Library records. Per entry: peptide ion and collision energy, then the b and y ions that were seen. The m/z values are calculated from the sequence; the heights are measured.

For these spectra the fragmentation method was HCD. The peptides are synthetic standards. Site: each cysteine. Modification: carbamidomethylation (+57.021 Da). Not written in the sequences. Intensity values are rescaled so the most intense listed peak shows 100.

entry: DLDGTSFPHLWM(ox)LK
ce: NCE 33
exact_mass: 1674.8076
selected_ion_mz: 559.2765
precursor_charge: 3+
        #  Peak m/z    height Annotation
        1  147.1128        19        y1
        2  229.1183        59        b2
        3  260.1969        11        y2
        4  344.1452        11        b3
        5  407.2323        11        y3
        6  422.2309        26     y6^2+
        7  470.7573        56     y7^2+
        8  544.2915        11     y8^2+
        9  587.8075        15     y9^2+
       10  593.3116        30        y4
       11  638.3314        11    y10^2+
       12  666.8421        26    y11^2+
       13  706.3956        26        y5
       14  724.3556        56    y12^2+
       15  843.4545        15        y6
       16  940.5073       100        y7
       17 1087.5757         7        y8
       18 1174.6078         7        y9

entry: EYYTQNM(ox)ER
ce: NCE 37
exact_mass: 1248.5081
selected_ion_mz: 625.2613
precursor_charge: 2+
        #  Peak m/z    height Annotation
        1  175.1190        74        y1
        2  293.1132        79        b2
        3  304.1616        33        y2
        4  347.1529         5     y5^2+
        5  397.6767         7     y6^2+
        6  451.1969        26        y3
        7  456.1765         5        b3
        8  565.2399       100        y4
        9  693.2985        76        y5
       10  794.3461       100        y6
       11  957.4095        40        y7

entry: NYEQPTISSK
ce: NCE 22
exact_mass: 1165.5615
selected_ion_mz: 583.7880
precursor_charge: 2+
        #  Peak m/z    height Annotation
        1  147.1128         2        y1
        2  234.1448         3        y2
        3  278.1135        69        b2
        4  316.6843         1     y6^2+
        5  321.1768        18        y3
        6  380.7136         1     y7^2+
        7  407.1561        34        b3
        8  434.2609         3        y4
        9  445.2349         4     y8^2+
       10  526.7666        17     y9^2+
       11  535.2147        19        b4
       12  535.3086         2        y5
       13  632.3614        84        y6
       14  760.4199        39        y7
       15  846.3992         4        b7
       16  889.4625       100        y8
       17  933.4312         1        b8
       18 1052.5259         2        y9